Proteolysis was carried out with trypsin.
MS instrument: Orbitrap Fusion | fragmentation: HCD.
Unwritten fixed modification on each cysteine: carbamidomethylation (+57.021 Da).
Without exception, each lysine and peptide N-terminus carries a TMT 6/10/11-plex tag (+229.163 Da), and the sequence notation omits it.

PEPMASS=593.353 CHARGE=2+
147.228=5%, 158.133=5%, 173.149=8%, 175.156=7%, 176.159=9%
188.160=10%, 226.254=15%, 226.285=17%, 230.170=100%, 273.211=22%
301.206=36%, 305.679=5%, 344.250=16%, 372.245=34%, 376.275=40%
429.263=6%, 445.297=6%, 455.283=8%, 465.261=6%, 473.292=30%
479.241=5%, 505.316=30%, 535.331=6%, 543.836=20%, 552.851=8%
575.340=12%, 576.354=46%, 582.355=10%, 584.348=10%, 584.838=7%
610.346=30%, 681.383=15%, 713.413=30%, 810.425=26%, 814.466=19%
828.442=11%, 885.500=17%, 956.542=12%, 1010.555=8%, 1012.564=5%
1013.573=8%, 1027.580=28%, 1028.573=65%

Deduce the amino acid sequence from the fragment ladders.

The 2+ precursor ion, m/z 593.353, has neutral mass 1184.691 Da.

Start at 19.018 (water plus a proton) and follow the y series from the C-terminus:
y1 376.275: +357.257 = K(+229.16)
y2 505.316: +129.041 = E
y3 576.354: +71.038 = A
y4 713.413: +137.059 = H
y5 814.466: +101.053 = T
y6 885.500: +71.034 = A
From: last y ion; to: whole peptide (MH+); difference: 300.20 = A with the terminal +229.16

b series | from N-terminus | start H+ (1.007):
b1 301.206: +300.199 = A with the terminal +229.16
b2 372.245: +71.039 = A
b3 473.292: +101.047 = T
b4 610.346: +137.054 = H
b5 681.383: +71.037 = A
b6 810.425: +129.042 = E
Gap from the last b ion to MH+ - H2O: 357.26 = K(+229.16)

The peptide assignment is AATHAEK, for which the calculated mass is 1184.692 Da.

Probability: 99%
What each peak is: 230.170 [intact tag]; 273.211 [a1]; 301.206 [b1]; 305.679 [b4++]; 344.250 [a2]; 372.245 [b2]; 376.275 [y1]; 445.297 [a3]; 455.283 [b3-H2O]; 473.292 [b3]; 505.316 [y2]; 576.354 [y3]; 582.355 [a4]; 584.348 [precursor-H2O++]; 584.838 [precursor-NH3++]; 610.346 [b4]; 681.383 [b5]; 713.413 [y4]; 810.425 [b6]; 814.466 [y5]; 885.500 [y6]